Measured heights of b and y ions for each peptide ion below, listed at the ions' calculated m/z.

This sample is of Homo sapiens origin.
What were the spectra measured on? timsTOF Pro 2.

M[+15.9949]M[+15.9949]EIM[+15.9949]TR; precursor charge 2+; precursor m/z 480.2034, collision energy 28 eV
665.329 | 1000 [y5]
812.364 | 530 [y6]
276.167 | 470 [y2]
536.286 | 464 [y4]
295.078 | 453 [b2]
423.202 | 431 [y3]
537.205 | 304 [b4]

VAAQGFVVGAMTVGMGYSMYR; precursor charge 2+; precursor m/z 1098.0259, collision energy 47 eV
776.340 | 1000 [y6]
556.255 | 771 [y4]
427.230 | 735 [b5]
574.298 | 621 [b6]
900.494 | 578 [b10]
673.367 | 518 [b7]
1522.685 | 494 [y14]
772.435 | 482 [b8]
1419.712 | 434 [b15]
1423.617 | 392 [y13]
964.402 | 223 [y8]

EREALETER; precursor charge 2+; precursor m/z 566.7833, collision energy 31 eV
405.209 | 1000 [y3]
599.315 | 876 [b5]
829.405 | 743 [b7]
958.448 | 566 [b8]
847.416 | 558 [y7]

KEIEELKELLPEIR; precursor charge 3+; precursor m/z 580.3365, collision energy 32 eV
556.814 | 1000 [b9++]
627.382 | 983 [y5]
514.298 | 958 [y4]
869.509 | 681 [y7]
740.466 | 657 [y6]
742.398 | 601 [b6]
613.356 | 544 [b10++]
500.271 | 515 [b4]
1225.704 | 430 [b10]
726.403 | 418 [b12++]
499.306 | 385 [y8++]
805.954 | 381 [y13++]
555.848 | 357 [y9++]
288.203 | 336 [y2]
870.493 | 312 [b7]
999.536 | 312 [b8]
257.653 | 295 [y4++]
741.432 | 293 [y12++]
629.314 | 288 [b5]
1112.620 | 284 [b9]
1110.688 | 241 [y9]
371.229 | 239 [b3]
620.369 | 194 [y10++]
997.604 | 113 [y8]

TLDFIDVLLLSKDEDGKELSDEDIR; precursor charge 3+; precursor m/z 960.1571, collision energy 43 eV
590.318 | 1000 [b5]
859.448 | 946 [b15++]
330.166 | 914 [b3]
638.804 | 800 [y11++]
1145.076 | 784 [y20++]
868.403 | 773 [y15++]
924.945 | 681 [y16++]
705.345 | 589 [b6]
734.332 | 551 [y6]
1201.619 | 519 [y21++]
477.234 | 503 [b4]
804.414 | 395 [b7]
1161.575 | 335 [y10]
976.458 | 319 [y8]

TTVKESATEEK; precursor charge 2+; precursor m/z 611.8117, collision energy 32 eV
793.357 | 1000 [y7]
559.309 | 896 [b5]
276.155 | 835 [y2]
1076.511 | 811 [b10]
1020.521 | 652 [y9]
921.452 | 537 [y8]
664.315 | 451 [y6]
405.198 | 366 [y3]

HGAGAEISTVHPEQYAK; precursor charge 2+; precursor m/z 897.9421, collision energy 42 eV
824.390 | 1000 [b9]
923.458 | 885 [b10]
1060.517 | 846 [b11]
872.426 | 836 [y7]
735.367 | 702 [y6]

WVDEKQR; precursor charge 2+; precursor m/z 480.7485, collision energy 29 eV
675.342 | 1000 [y5]
560.315 | 309 [y4]
774.410 | 304 [y6]
286.155 | 133 [b2]
401.182 | 58 [b3]
658.320 | 37 [b5]

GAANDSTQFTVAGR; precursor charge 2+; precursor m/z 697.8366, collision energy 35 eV
778.421 | 1000 [y7]
303.178 | 685 [y3]
1220.554 | 422 [b13]
1081.527 | 383 [y10]
503.294 | 307 [y5]
516.205 | 263 [b6]
1195.570 | 251 [y11]
966.500 | 151 [y9]

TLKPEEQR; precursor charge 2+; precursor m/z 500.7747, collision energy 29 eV
658.315 | 1000 [y5]
786.410 | 408 [y6]
561.263 | 280 [y4]
303.178 | 265 [y2]
343.234 | 248 [b3]
826.430 | 162 [b7]
698.372 | 148 [b6]
899.495 | 121 [y7]
432.220 | 118 [y3]

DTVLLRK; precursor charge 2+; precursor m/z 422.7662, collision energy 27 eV
529.382 | 1000 [y4]
628.450 | 753 [y5]
416.298 | 372 [y3]
303.214 | 153 [y2]
316.150 | 102 [b3]
429.234 | 96 [b4]
729.498 | 58 [y6]
698.420 | 55 [b6]